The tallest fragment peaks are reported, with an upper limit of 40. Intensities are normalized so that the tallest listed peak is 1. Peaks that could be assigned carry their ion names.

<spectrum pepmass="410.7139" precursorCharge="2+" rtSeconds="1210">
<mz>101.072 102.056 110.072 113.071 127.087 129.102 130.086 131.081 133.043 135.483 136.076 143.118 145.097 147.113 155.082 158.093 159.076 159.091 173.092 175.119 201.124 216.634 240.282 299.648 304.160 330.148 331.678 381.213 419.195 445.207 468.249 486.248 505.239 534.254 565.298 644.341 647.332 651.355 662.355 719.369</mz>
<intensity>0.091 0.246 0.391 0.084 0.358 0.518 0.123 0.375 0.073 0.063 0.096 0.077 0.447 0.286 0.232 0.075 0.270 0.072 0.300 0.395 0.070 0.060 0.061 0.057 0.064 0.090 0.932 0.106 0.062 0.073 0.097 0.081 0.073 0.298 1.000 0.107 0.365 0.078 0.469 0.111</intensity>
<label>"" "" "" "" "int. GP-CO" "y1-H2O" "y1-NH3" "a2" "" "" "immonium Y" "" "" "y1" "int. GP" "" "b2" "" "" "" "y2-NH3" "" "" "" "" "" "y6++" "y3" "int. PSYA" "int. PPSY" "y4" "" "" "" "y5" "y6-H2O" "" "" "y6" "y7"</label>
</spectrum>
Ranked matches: {"TGPPSYAK": "99%"}
Modified residues: none | Theoretical neutral mass: 819.4127 Da | Precursor mass error: +0.7 ppm | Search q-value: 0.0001 | Protein match: Laminin subunit alpha-2 (LAMA2, P24043) | Protein's organism: Homo sapiens | Precursor neutral mass: 819.413 Da

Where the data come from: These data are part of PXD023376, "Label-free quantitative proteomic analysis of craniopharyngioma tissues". Sample origin: Homo sapiens. Sample conditions: material: tumor tissue; clinical group: papillary craniopharyngioma. Protein digestion was performed with trypsin. Instrument: Q Exactive Plus (fragmentation by HCD).